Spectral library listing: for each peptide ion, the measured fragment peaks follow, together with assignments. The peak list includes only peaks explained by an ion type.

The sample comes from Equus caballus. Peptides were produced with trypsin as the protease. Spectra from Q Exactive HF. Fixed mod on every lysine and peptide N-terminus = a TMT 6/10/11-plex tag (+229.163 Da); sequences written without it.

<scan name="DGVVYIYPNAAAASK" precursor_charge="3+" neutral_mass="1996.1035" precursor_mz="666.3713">
<masses>136.076 184.108 186.087 212.103 230.170 283.140 345.196 354.177 375.166 376.275 402.218 463.307 473.292 501.286 534.344 572.360 600.355 605.381 676.419 735.424 747.456 763.418 848.507 861.500 876.502 958.551 1011.569 1039.565</masses>
<heights>84 8 4 42 75 35 4 12 4 32 6 42 11 29 45 7 62 50 31 9 14 100 8 7 55 19 4 23</heights>
<ion>"immonium Y" "PN-CO internal" "NA internal" "PN internal" "whole tag" "PNA internal" "b1" "PNAA internal" "YPN internal" "y1" "b2" "y2" "a3" "b3" "y3" "a4" "b4" "y4" "y5" "a5" "y6" "b5" "a6" "y7" "b6" "y8" "a7" "b7"</ion>
</scan>
Confidence: confident, 99%

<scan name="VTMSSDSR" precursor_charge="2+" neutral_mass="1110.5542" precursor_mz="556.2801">
<masses>112.087 158.092 175.119 203.066 205.100 230.170 233.095 244.140 245.124 262.151 301.243 329.238 360.151 430.286 447.183 533.332 534.215 547.278 551.241 561.327 648.358 682.282 707.395 717.378 735.388 765.316 783.329 832.404 850.417</masses>
<heights>5 10 16 1 2 33 1 3 9 100 10 14 2 9 2 2 2 4 2 7 6 2 2 3 3 1 10 3 29</heights>
<ion>"immonium R-NH3" "y1-NH3" "y1" "SD internal" "TM-CO internal" "whole tag" "TM internal" "y2-H2O" "y2-NH3" "y2" "a1" "b1" "y3-NH3" "b2" "y4-NH3" "a3" "y5-NH3" "prec-H2O++" "y5" "b3" "b4" "y6" "a5" "b5-H2O" "b5" "y7-H2O" "y7" "b6-H2O" "b6"</ion>
</scan>
Confidence: confident, 99%

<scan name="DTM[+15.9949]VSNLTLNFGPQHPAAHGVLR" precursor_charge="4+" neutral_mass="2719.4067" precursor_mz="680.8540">
<masses>110.072 120.081 175.119 187.144 202.082 215.139 226.118 228.134 230.170 329.182 345.197 410.742 444.292 446.244 529.282 581.351 591.828 593.279 620.338 628.349 652.388 664.352 692.348 693.872 715.384 723.425 750.893 779.380 820.478 829.423 893.423 957.537 1182.649 1239.670</masses>
<heights>35 13 15 12 6 8 9 9 40 6 6 7 10 14 10 8 9 45 13 7 9 7 23 7 6 9 6 10 100 12 24 19 8 9</heights>
<ion>"immonium H" "immonium F" "y1" "LT-CO internal" "SN internal" "LT internal" "PQ internal" "NL internal" "whole tag" "NLT internal" "b1" "y8++" "y4" "b2" "b3-CH4SO" "y5" "y11++" "b3" "y12++" "b4-CH4SO" "y6" "a4" "b4" "y13++" "b5-CH4SO" "y7" "y14++" "b5" "y8" "b6-CH4SO" "b6" "y9" "y11" "y12"</ion>
</scan>
Confidence: confident, 99%

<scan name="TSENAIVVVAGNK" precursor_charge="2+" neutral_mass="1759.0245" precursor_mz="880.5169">
<masses>230.170 303.223 331.217 376.275 418.250 490.320 519.297 547.293 547.341 618.376 633.339 661.335 704.377 717.445 732.371 816.516 817.462 845.456 871.512 872.007 915.581 944.524 1028.664 1043.594 1099.703 1142.660 1213.707</masses>
<heights>100 7 11 19 6 11 6 11 21 25 3 13 9 19 28 15 6 30 4 9 15 26 6 17 4 10 4</heights>
<ion>"whole tag" "a1" "b1" "y1" "b2" "y2" "a3" "b3" "y3" "y4" "a4" "b4" "a5" "y5" "b5" "y6" "a6" "b6" "prec-H2O++" "prec-NH3++" "y7" "b7" "y8" "b8" "y9" "b9" "b10"</ion>
</scan>
Confidence: confident, 99%

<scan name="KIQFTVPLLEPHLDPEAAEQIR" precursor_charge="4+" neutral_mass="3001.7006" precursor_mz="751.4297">
<masses>110.072 120.081 175.119 183.149 207.124 211.144 223.155 227.102 230.170 235.119 243.134 251.150 324.228 348.202 350.759 366.176 414.788 416.261 453.270 463.229 488.322 529.842 538.846 579.375 587.427 588.380 616.340 636.907 639.824 687.378 688.350 693.448 697.417 814.512 816.421 896.444 913.472 1028.499 1076.685 1141.583 1147.759 1175.754 1278.642 1375.696</masses>
<heights>28 5 11 14 19 19 3 3 15 37 4 4 8 4 3 8 10 6 11 18 9 8 41 10 3 81 3 8 5 13 4 46 7 18 3 3 100 21 8 18 3 14 5 6</heights>
<ion>"immonium H" "immonium F" "y1" "PL-CO internal" "PH-CO internal" "PL internal" "HL-CO internal" "EP internal" "whole tag" "PH internal" "LE internal" "HL internal" "PLL internal" "PHL internal" "b2++" "HLD internal" "b3++" "y3" "PLLE internal" "PHLD internal" "b4++" "b5-H2O++" "b5++" "b6-H2O++" "b1" "b6++" "y5" "b7++" "y11++" "y6" "y12++" "b8++" "b14+++" "b10++" "y7" "y8-NH3" "y8" "y9" "b5" "y10" "a6" "b6" "y11" "y12"</ion>
</scan>
Confidence: confident, 99%